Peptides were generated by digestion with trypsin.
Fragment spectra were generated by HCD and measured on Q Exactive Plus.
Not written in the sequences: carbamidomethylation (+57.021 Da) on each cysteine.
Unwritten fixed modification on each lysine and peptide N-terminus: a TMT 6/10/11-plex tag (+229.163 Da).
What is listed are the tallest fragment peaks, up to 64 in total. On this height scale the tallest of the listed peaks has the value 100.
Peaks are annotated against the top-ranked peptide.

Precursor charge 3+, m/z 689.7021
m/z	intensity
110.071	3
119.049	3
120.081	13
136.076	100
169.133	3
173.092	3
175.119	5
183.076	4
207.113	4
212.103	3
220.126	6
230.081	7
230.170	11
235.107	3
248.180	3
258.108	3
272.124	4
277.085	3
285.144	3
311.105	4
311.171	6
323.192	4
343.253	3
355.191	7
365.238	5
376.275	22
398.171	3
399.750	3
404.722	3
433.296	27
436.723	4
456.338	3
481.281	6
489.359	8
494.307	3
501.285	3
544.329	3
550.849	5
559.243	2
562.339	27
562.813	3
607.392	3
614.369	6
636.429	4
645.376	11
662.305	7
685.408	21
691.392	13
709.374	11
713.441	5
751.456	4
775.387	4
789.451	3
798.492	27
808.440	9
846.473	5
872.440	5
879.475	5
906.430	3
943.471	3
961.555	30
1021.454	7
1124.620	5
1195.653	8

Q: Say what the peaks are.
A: Imm-Y (136.076) | b6+ (961.555) | y2+ (433.296) | b5+ (798.492) | y3+ (562.339) | y1+ (376.275) | b4+ (685.408) | y4-CH4SO+ (645.376) | cleaved tag (230.170) | y4+ (709.374) | y5-CH4SO+ (808.440) | b8+ (1195.653) | y4++ (355.191) | b7+ (1124.620) | y6-CH4SO+ (879.475) | y5+ (872.440) | YM(+15.99) internal (311.105) | YA-CO internal (207.113) | y4-CH4SO++ (323.192) | y5++ (436.723) | YA internal (235.107) | y5-CH4SO++ (404.722) | b2+ (456.338) | y6+ (943.471) | b1+ (343.253) | YYA internal (398.171) | y3-H2O+ (544.329) | M(+15.99)E internal (277.085)

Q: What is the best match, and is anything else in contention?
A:
  LINDLYYAYM(+15.99)EGK 0.99

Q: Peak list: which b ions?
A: b1, b2, b4, b5, b6, b7 and b8.

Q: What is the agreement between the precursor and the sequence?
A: The m/z should be 689.7006 in theory, so the error is +2.2 ppm.

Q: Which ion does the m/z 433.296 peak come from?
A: Peak at m/z 433.296, assigned y2+: the last 2 residues (GK), charge 1+.